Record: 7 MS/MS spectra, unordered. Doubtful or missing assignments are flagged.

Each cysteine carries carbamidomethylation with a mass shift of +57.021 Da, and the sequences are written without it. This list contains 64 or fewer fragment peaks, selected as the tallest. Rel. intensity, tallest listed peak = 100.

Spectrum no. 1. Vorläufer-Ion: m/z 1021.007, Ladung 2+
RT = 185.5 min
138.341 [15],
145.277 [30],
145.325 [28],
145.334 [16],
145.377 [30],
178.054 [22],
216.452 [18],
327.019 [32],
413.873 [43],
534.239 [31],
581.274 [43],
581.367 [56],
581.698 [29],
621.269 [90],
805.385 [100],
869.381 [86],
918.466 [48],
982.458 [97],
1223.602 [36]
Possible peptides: {"EALDFLEQILTFSPM[Oxidation]DR": "fairly high, 90%"}
Modified residues: oxidation on M15 | Intensity explained: 57% | Bonds covered: 5 of 16 | Order taken from the database: E1-E7, Q8-I9, T11-F12, P14-R17
Peak labels: 534.24 is y4+, 621.27 is y5+ +S, 869.38 is y7+ +TF, 982.46 is y8+ +L, 1223.60 is y10+ +QI, 805.39 is y7-CH4SO+, 918.47 is y8-CH4SO+

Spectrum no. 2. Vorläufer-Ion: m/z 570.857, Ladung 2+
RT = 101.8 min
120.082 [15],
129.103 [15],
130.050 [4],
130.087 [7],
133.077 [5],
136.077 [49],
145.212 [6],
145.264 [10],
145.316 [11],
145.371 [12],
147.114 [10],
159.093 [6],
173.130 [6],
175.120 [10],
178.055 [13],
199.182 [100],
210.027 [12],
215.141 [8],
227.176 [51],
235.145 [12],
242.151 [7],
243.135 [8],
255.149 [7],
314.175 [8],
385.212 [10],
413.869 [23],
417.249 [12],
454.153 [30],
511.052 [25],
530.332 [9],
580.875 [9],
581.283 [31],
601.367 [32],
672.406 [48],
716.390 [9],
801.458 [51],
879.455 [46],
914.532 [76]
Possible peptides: {"IILEAALQAAK": "high, 99%"}
Modified residues: none | Intensity explained: 55% | Bonds covered: 7 of 10 | Order taken from the database: Q8-A10
Peak labels: 147.11 is y1+ +K, 417.25 is y4+ +QAA, 530.33 is y5+ +L, 601.37 is y6+ +A, 672.41 is y7+ +A, 801.46 is y8+ +E, 914.53 is y9+ +L, 227.18 is b2+ +II, 129.10 is y1-H2O+, 130.09 is y1-NH3+, 199.18 is a2+, 215.14 is internal LE-CO, 242.15 is internal LQ, 243.14 is internal LE, 385.21 is internal LEAA

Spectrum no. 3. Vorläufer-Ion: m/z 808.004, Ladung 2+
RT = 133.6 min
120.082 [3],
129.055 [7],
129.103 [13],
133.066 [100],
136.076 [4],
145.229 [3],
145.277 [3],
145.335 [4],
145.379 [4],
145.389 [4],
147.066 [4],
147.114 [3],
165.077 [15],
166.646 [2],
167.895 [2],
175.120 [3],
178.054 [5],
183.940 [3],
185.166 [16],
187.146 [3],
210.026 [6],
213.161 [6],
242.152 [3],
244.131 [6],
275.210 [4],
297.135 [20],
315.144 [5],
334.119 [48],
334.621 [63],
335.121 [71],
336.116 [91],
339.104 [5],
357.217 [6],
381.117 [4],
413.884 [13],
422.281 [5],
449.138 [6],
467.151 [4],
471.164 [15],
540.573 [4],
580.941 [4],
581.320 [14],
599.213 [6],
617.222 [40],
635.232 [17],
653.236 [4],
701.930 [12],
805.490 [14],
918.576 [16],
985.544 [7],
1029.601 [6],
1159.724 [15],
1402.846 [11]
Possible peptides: {"VISGVLQLGNIVFKK": "high, 99%"}
Modified residues: none | Intensity explained: 17% | Bonds covered: 8 of 14 | Order taken from the database: V1-I2, S3-G4, L6-Q7, G9-V12
Peak labels: 147.11 is y1+ +K, 275.21 is y2+ +K, 422.28 is y3+ +F, 805.49 is y7+, 918.58 is y8+ +L, 1159.72 is y10+ +LQ, 1402.85 is y13+ +SGV, 701.93 is y13++, 213.16 is b2+ +VI, 357.22 is b4+ +SG, 129.10 is y1-H2O+, 1029.60 is y9-NH3+, 185.17 is a2+, 120.08 is immonium F

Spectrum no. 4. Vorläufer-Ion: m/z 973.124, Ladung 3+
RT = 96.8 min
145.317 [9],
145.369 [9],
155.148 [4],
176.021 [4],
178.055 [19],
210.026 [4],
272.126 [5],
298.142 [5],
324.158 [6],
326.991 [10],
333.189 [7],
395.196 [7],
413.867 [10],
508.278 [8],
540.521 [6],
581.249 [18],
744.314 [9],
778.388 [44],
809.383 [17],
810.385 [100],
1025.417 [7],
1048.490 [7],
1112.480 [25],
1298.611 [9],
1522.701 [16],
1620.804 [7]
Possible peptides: {"AEAEAGAGSPTSTPAPPEALSSEM[Oxidation]SELSAR": "low, 60%"}
Peak labels: 333.19 is y3+ +SAR, 809.38 is y7+, 1112.48 is y10+ +SSE, 1522.70 is y14+, 810.39 is y15++ +P, 272.13 is b3+ +AEA, 744.31 is b9+, 1298.61 is b15+, 1048.49 is y10-CH4SO+, 778.39 is y15-CH4SO++, 298.14 is internal PEA, 324.16 is internal PPE, 395.20 is internal APPE, 508.28 is internal PPEAL

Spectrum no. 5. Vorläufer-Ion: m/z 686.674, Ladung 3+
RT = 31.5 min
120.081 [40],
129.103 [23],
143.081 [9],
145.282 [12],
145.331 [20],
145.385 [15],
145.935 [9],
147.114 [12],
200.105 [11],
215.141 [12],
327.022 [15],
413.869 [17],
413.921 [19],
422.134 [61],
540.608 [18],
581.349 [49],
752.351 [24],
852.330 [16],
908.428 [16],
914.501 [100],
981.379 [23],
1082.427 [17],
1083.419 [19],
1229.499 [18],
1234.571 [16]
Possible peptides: unidentified

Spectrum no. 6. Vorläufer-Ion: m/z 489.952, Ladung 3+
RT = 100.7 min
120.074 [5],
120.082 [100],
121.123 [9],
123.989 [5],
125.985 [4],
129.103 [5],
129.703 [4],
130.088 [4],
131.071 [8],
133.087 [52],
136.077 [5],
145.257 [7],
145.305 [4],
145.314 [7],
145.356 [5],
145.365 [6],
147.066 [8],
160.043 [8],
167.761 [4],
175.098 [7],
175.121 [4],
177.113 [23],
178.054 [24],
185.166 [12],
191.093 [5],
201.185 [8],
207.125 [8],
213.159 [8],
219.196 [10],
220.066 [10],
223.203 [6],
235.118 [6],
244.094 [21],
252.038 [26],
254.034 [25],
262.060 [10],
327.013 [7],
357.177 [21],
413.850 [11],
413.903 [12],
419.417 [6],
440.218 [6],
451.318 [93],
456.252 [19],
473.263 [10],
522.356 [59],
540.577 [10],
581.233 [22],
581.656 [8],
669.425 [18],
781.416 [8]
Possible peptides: unknown

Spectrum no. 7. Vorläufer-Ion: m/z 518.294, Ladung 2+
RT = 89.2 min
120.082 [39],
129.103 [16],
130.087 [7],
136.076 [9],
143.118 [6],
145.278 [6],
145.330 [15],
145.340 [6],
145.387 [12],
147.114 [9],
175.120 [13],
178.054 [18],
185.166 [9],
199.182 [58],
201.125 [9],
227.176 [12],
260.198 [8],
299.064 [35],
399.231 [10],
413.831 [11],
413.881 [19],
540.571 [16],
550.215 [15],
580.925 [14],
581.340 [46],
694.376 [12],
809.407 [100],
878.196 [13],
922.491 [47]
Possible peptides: {"ILDSAEFIK": "fairly high, 90%"}
Modified residues: none | Intensity explained: 52% | Bonds covered: 5 of 8 | Order taken from the database: S4-F7
Peak labels: 147.11 is y1+ +K, 260.20 is y2+ +I, 694.38 is y6+, 809.41 is y7+ +D, 922.49 is y8+ +L, 227.18 is b2+ +IL, 129.10 is y1-H2O+, 130.09 is y1-NH3+, 199.18 is a2+, 120.08 is immonium F

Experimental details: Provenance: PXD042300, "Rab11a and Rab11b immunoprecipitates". Taxonomy: Homo sapiens. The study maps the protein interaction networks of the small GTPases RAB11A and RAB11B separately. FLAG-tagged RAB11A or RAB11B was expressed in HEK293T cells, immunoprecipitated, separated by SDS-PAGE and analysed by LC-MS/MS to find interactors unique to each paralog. HEK293T cells transiently transfected with 3xFLAG-RAB11A or -RAB11B; lysates immunoprecipitated with anti-FLAG M2 agarose; SDS-PAGE, Sypro Ruby stain, gel cut into bands; in-gel trypsin digestion, C18 desalting; LC-MS/MS on Q Exactive HF. Sample details: strain: HEK293T; material: cell lysate immunoprecipitate; genotype: transient overexpression of 3xFLAG-RAB11A; treatment: pull-down bait: FLAG-RAB11A; extract: anti-FLAG M2 immunoprecipitate, SDS-PAGE in-gel trypsin digest. For digestion, trypsin was used. How were the spectra acquired? On Q Exactive HF, using HCD.